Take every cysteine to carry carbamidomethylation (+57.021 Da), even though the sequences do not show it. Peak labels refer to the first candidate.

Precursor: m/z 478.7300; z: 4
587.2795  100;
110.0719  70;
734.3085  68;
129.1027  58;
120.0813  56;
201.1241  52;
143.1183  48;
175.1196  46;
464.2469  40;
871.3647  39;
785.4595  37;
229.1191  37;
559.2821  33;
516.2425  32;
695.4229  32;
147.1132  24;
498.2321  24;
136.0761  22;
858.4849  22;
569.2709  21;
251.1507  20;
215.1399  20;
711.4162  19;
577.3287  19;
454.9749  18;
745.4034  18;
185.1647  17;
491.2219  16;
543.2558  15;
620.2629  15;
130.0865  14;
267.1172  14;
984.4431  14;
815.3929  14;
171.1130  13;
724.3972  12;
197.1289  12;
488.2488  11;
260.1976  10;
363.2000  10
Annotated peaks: 175.1196 = y_1, 491.2219 = y_4, 620.2629 = y_5, 734.3085 = y_6, 871.3647 = y_7, 984.4431 = y_8, 516.2425 = b_4, 587.2795 = b_5, 815.3929 = b_7, 498.2321 = b_4-18, 569.2709 = b_5-18, 488.2488 = a_4, 559.2821 = a_5, 110.0719 = Imm-H
Leading candidate: ERETALDILHNENSDR
Match probability: 90%
Modifications: none; Calculated monoisotopic mass: 1910.9082 Da; Mass error: -9.1 ppm; Matched intensity: 43%; Backbone bonds with an ion: 9 of 15; Source protein: Merlin (NF2, P35240); Residues: 553-568; Stretches of unproven order: E1-T4, L6-D7, N13-D15

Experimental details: The biological material was derived from Homo sapiens. Sample details: strain: HEK293T; material: cells; method: Q Exactive, data-dependent MS/MS. The proteins had been digested by trypsin. Tandem mass spectra were obtained by HCD.